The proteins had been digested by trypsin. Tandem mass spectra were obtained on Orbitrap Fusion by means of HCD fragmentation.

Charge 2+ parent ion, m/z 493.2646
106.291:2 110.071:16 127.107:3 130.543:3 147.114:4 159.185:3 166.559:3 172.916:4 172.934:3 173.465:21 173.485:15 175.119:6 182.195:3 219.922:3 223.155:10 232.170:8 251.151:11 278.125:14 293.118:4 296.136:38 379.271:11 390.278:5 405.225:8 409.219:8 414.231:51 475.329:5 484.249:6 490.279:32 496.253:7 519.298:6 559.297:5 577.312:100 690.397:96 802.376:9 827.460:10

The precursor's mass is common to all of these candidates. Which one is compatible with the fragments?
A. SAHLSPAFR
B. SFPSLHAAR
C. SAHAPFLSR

A
b and y ions matched: 9 for A, 1 for B and 5 for C.

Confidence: high
Peak annotations:
m/z 110.071: Imm-H
m/z 175.119: y1
m/z 223.155: internal HL-CO
m/z 251.151: internal HL
m/z 278.125: b3-H2O
m/z 296.136: b3
m/z 405.225: y7-H2O^2
m/z 409.219: b4
m/z 414.231: y7^2
m/z 490.279: y4
m/z 496.253: b5
m/z 559.297: y5-H2O
m/z 577.312: y5
m/z 690.397: y6
m/z 827.460: y7